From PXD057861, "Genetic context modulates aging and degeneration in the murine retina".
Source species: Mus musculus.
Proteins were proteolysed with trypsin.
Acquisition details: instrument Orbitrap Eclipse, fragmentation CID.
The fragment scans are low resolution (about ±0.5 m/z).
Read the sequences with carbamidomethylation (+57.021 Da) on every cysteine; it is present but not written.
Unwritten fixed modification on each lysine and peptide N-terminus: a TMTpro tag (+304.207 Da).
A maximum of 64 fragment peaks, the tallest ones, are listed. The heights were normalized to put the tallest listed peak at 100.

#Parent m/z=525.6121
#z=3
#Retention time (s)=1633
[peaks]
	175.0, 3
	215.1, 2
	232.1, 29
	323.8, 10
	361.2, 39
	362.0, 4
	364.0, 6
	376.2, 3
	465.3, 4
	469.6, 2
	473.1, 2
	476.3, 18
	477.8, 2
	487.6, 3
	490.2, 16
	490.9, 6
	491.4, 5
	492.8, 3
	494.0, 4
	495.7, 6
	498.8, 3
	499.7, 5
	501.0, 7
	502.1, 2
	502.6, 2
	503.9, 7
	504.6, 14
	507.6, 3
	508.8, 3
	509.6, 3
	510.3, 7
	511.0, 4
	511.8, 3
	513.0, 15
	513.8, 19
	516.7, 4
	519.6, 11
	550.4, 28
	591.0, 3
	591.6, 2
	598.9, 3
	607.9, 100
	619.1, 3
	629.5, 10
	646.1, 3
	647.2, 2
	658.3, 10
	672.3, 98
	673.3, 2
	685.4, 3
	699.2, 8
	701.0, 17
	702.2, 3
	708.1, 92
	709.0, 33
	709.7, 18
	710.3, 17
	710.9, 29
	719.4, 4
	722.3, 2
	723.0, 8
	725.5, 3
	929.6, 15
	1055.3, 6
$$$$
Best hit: ANRPLQDDEGR
Chance of being right: 99%
Mods: only the fixed ones
Theoretical neutral mass: 1573.8133 Da
Intensity explained: 52%
Bonds covered: 9 of 10
Protein: U5 small nuclear ribonucleoprotein 200 kDa helicase (Snrnp200, Q6P4T2)
Residues: 1691-1701
Organism: Mus musculus
Observed mass: 1573.814 Da
Specificity: one end was not made by the enzyme
Order not shown by the fragments: P4-L5
Assigned peaks: {"607.9": "b8++", "672.3": "b9++", "361.2": "y3", "232.1": "y2", "550.4": "b7++", "476.3": "y4", "701.0": "b10++", "490.2": "b2", "929.6": "y8", "519.6": "parent-H2O+++", "323.8": "b3++", "629.5": "b3-NH3", "719.4": "y6", "362.0": "y3 13C", "465.3": "y8++", "376.2": "b1", "175.0": "y1", "492.8": "b6++", "725.5": "b4-H2O"}